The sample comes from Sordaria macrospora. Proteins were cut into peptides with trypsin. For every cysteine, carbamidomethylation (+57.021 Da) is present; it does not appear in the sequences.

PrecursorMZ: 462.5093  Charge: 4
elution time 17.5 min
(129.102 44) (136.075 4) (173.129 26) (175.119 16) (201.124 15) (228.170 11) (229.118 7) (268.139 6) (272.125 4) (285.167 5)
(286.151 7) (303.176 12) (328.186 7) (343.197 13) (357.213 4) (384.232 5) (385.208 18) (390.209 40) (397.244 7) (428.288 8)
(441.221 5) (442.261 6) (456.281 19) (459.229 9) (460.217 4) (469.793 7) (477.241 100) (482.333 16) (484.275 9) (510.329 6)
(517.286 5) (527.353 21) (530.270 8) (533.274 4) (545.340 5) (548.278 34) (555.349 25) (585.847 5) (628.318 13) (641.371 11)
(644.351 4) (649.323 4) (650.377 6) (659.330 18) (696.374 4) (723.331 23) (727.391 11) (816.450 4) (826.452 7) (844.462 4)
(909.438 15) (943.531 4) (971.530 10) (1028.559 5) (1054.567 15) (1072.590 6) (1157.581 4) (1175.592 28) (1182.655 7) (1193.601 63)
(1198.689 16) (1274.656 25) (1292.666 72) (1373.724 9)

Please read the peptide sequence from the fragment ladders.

The precursor at m/z 462.5093 with charge 4+ has a neutral mass of 1846.008 Da.

y series (read from the C-terminus; start 19.018, water plus a proton):
y1 175.119: +156.101 = R
y2 303.176: +128.057 = Q
y3 390.209: +87.033 = S
y4 477.241: +87.032 = S
y5 548.278: +71.037 = A
y6 649.323: +101.045 = T
y8 909.438: +260.115 = possibly L/I + M(+15.99), or P + Y (order not shown)
y10 1193.601: +284.163 = possibly Q + R (order not shown)
y11 1292.666: +99.065 = V
What is left from the last y ion to MH+: 554.35 = an unassigned stretch

Start at 1.007 (a proton) and follow the b series from the N-terminus:
b2 228.170: +227.163 = possibly K + V (order not shown)
b3 343.197: +115.027 = D
b4 456.281: +113.084 = L/I
b5 555.349: +99.068 = V
b? 1198.689: +643.340 = an unassigned stretch

That gives [227.163 Da]DLVV[284.163 Da][260.115 Da]TASSQR; these steps do not settle the rest. L = Leu or Ile.

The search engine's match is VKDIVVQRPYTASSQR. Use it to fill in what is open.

VK accounts for the 227.163 gap (calc. 227.163).
QR accounts for the 284.163 gap (calc. 284.160).
PY accounts for the 260.115 gap (calc. 260.116).
Whole peptide: calculated 1846.006 Da, measured 1846.008.

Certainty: confident
Fragment matches:
175.119  y(1) +R
303.176  y(2) +Q
390.209  y(3) +S
477.241  y(4) +S
548.278  y(5) +A
649.323  y(6) +T
909.438  y(8) +PY
533.274  y(9)^2 +R
1193.601  y(10) +Q
1292.666  y(11) +V
696.374  y(12)^2 +V
228.170  b(2) +VK
343.197  b(3) +D
456.281  b(4) +I
555.349  b(5) +V
469.793  b(8)^2 +VQR
1198.689  b(10) +PY
650.377  b(11)^2 +T
285.167  y(2)-H2O
286.151  y(2)-NH3
459.229  y(4)-H2O
460.217  y(4)-NH3
530.270  y(5)-H2O
1175.592  y(10)-H2O
1274.656  y(11)-H2O
1373.724  y(12)-H2O
641.371  b(11)-H2O^2
428.288  a(4)
527.353  a(5)
201.124  int DI-CO
229.118  int DI
328.186  int DIV
357.213  int KDI
384.232  int VQR
136.075  imm Y